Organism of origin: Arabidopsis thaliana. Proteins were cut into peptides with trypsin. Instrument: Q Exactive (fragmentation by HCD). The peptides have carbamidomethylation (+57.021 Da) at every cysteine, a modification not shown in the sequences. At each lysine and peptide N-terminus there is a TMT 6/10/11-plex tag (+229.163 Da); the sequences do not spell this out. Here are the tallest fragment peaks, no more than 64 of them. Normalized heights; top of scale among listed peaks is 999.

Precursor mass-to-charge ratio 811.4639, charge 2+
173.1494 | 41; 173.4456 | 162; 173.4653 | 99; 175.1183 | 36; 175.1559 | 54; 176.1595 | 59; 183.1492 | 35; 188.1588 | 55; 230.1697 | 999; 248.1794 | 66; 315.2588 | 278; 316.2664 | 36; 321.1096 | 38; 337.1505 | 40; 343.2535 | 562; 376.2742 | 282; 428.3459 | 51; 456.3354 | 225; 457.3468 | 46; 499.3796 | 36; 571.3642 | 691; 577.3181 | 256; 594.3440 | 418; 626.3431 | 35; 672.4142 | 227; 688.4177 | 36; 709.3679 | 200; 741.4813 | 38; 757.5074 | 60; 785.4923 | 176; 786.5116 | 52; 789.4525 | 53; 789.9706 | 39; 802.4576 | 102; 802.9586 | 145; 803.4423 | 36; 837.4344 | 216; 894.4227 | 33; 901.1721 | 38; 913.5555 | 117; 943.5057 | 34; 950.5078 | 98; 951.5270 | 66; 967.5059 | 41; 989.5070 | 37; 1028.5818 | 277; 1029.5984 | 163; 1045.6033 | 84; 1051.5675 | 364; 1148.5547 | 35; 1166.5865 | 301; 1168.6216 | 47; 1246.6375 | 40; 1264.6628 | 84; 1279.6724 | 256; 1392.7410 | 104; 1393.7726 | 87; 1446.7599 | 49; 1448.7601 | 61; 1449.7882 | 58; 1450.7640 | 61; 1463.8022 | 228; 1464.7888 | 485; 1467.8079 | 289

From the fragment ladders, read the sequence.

The neutral mass calculated from the precursor m/z 811.4639 and charge 2+ is 1620.913 Da.

Reading the y ions from the C-terminus, with water plus a proton (19.018) as the start:
y1 376.2742: +357.2564 = K(+229.16)
y ion 594.3440: +218.0698 = tentatively A + M(+15.99), or M + S, order unknown
y ion 709.3679: +115.0239 = D
y ion 837.4344: +128.0665 = Q
y ion 950.5078: +113.0734 = L/I
y ion 1051.5675: +101.0597 = T
y ion 1166.5865: +115.0190 = D
y ion 1279.6724: +113.0859 = L/I
How far from the last y ion to MH+? 342.25 = L/I with the terminal +229.16

Reading the b ions from the N-terminus, with a proton (1.007) as the start:
b1 343.2535: +342.2462 = L/I with the terminal +229.16
b2 456.3354: +113.0819 = L/I
b3 571.3642: +115.0288 = D
b4 672.4142: +101.0500 = T
b5 785.4923: +113.0781 = L/I
b6 913.5555: +128.0632 = Q
b7 1028.5818: +115.0263 = D
b ion 1246.6375: +218.0557 = tentatively A + M(+15.99), or M + S, order unknown
MH+ less water exceeds the last b ion by 357.27, corresponding to K(+229.16)

What the steps support is LLDTLQD(218.0557 Da)K; they leave the rest open. Leu and Ile weigh the same, so both are written L.

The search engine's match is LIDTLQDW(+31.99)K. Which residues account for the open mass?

218.0557: W(+31.99), 218.069 by calculation
The peptide's calculated mass is 1620.913 Da.

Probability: 0.90
Matched peaks:
y1+ +K: 376.2742
y2+ +W(+31.99): 594.3440
y3+ +D: 709.3679
y4+ +Q: 837.4344
y5+ +L: 950.5078
y6+ +T: 1051.5675
y7+ +D: 1166.5865
y8+ +I: 1279.6724
b1+ +L: 343.2535
b2+ +I: 456.3354
b3+ +D: 571.3642
b4+ +T: 672.4142
b5+ +L: 785.4923
b6+ +Q: 913.5555
b7+ +D: 1028.5818
b8+ +W(+31.99): 1246.6375
y2-NH3+: 577.3181
a1+: 315.2588
a2+: 428.3459
p-H2O++: 802.4576
p-NH3++: 802.9586
intact tag: 230.1697